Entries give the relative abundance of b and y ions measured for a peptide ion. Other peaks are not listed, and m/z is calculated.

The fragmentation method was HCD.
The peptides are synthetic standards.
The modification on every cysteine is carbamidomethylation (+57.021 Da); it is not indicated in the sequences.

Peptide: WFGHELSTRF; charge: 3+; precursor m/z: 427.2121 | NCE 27
(166.086 22) (y1),
(322.187 3) (y2),
(423.235 13) (y3),
(445.230 100) (y7²⁺),
(473.741 39) (y8²⁺),
(510.267 61) (y4),
(547.275 81) (y9²⁺),
(623.351 40) (y5),
(752.394 34) (y6),
(889.453 4) (y7)

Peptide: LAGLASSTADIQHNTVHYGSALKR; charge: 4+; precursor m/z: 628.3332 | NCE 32
(175.119 43) (y1),
(185.128 65) (b2),
(242.150 100) (b3),
(311.175 7) (y8³⁺),
(355.234 14) (b4),
(466.259 28) (y8²⁺),
(603.983 11) (y16³⁺),
(623.339 21) (y11²⁺),
(627.315 9) (b18³⁺),
(631.389 33) (y6),
(637.666 23) (y17³⁺),
(646.322 9) (b19³⁺),
(666.677 29) (y18³⁺),
(675.333 10) (b20³⁺),
(690.349 9) (b14²⁺),
(691.868 27) (y12²⁺),
(695.687 48) (y19³⁺),
(719.366 47) (y20³⁺),
(755.897 20) (y13²⁺),
(776.068 15) (y22³⁺),
(790.407 20) (b16²⁺),
(794.452 35) (y7),
(799.747 11) (y23³⁺),
(812.439 24) (y14²⁺),
(869.953 34) (y15²⁺),
(905.471 36) (y16²⁺),
(931.511 19) (y8),
(955.995 29) (y17²⁺),
(999.511 32) (y18²⁺),
(1043.027 24) (y19²⁺),
(1078.546 14) (y20²⁺)

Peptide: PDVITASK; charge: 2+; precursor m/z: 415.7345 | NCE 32
(147.113 23) (y1),
(213.087 89) (b2),
(234.145 35) (y2),
(305.182 26) (y3),
(312.155 43) (b3),
(406.230 59) (y4),
(425.239 6) (b4),
(519.314 46) (y5),
(526.287 3) (b5),
(597.324 3) (b6),
(618.382 56) (y6),
(733.409 100) (y7)

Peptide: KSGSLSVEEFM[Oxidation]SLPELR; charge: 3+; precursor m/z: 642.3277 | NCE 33
(175.119 18) (y1),
(257.653 13) (y4²⁺),
(288.203 26) (y2),
(314.195 2) (y5²⁺),
(394.711 2) (b8²⁺),
(417.246 3) (y3),
(459.232 4) (b9²⁺),
(473.272 6) (b5),
(504.763 3) (y8²⁺),
(514.298 100) (y4),
(532.767 3) (b10²⁺),
(560.304 9) (b6),
(627.382 12) (y5),
(659.372 14) (b7),
(714.414 42) (y6),
(788.415 11) (b8),
(861.450 13) (y7),
(917.457 22) (b9),
(1008.518 4) (y8),
(1064.526 12) (b10)